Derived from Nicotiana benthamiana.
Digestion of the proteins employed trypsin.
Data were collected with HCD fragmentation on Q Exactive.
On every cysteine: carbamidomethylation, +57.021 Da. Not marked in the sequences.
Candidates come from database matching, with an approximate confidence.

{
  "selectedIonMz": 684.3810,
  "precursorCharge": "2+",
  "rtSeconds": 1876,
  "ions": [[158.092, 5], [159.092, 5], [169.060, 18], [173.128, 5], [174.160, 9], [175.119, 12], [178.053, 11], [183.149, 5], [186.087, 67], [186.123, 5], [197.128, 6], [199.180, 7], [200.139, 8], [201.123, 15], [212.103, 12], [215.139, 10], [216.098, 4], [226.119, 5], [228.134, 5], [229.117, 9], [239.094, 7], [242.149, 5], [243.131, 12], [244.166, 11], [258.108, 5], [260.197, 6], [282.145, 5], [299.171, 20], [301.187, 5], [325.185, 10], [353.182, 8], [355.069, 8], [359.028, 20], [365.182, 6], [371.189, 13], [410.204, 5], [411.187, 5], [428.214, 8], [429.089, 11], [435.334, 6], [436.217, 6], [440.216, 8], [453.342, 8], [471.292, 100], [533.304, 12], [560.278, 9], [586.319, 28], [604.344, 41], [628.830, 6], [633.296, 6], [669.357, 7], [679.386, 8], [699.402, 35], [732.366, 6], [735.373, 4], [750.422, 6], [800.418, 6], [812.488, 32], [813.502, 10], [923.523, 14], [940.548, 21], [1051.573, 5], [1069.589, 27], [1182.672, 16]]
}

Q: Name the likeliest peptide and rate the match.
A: GQLEQIIDPNLK [0.99]

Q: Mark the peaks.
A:
158.09  a2+
169.06  b2-NH3+
186.09  b2+
200.14  int NL-CO
201.12  int ID-CO
212.10  int PN
215.14  int LE-CO
228.13  int NL
229.12  int ID
242.15  int QL
243.13  int LE
258.11  int EQ
260.20  y2+
282.15  b3-NH3+
299.17  b3+
325.19  int PNL
410.20  b4-H2O+
411.19  b4-NH3+
428.21  b4+
440.22  int IDPN
471.29  y4+
586.32  y5+
669.36  b6+
699.40  y6+
812.49  y7+
923.52  y8-NH3+
940.55  y8+
1051.57  y9-H2O+
1069.59  y9+
1182.67  y10+

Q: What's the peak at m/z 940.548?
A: It is y8+ at m/z 940.548: the last 8 residues (QIIDPNLK), charge 1+.

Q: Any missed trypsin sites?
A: Missed sites: 0.

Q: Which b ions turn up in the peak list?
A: b2, b3, b4 and b6.